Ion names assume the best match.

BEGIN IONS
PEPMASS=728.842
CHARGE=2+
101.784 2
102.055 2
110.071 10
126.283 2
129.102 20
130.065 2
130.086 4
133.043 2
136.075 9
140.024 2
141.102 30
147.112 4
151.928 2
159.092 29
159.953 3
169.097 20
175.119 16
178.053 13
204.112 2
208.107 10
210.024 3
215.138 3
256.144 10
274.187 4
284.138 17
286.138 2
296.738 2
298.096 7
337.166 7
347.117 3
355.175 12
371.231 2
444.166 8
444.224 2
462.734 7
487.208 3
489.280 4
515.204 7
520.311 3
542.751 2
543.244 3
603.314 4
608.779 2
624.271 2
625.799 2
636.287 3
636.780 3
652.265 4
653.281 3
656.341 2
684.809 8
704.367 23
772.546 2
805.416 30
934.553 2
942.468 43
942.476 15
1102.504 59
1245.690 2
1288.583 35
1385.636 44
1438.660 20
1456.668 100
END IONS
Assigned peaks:
110.07,imm(H)
133.04,imm(C(cam))
141.10,a2+
159.09,imm(W)
169.10,b2+
175.12,y1+
256.14,internal PW-CO
274.19,y2+
284.14,internal PW
298.10,internal C(cam)H
337.17,b3-H2O+
347.12,internal WC(cam)
355.18,b3+
444.17,internal PWC(cam)
462.73,y8-H2O++
487.21,a4+
489.28,y4+
515.20,b4+
542.75,y9-H2O++
543.24,y9-NH3++
603.31,y5+
624.27,a5+
636.29,y10-NH3++
652.27,b5+
684.81,y11-NH3++
704.37,y6+
805.42,y7+
942.48,y8+
1102.50,y9+
1288.58,y10+
1385.64,y11+
1456.67,precursor+
Best match: APWC(cam)HTTNSQVR - 0.99
PTMs: carbamidomethylation on C4
Chemical formula: C61H93N21O19S
Explained intensity: 75%
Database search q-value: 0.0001
Source protein: Plasminogen (PLG, P00747)
Residues: 332-343
Species: Homo sapiens

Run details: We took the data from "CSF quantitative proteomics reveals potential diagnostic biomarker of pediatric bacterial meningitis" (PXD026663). The origin of the sample is Homo sapiens. Experimental condition: material: cerebrospinal fluid. Digest: trypsin. What were the spectra measured on? Q Exactive. Multiply charged fragments may be listed at their singly charged m/z, since the data were charge-deconvoluted.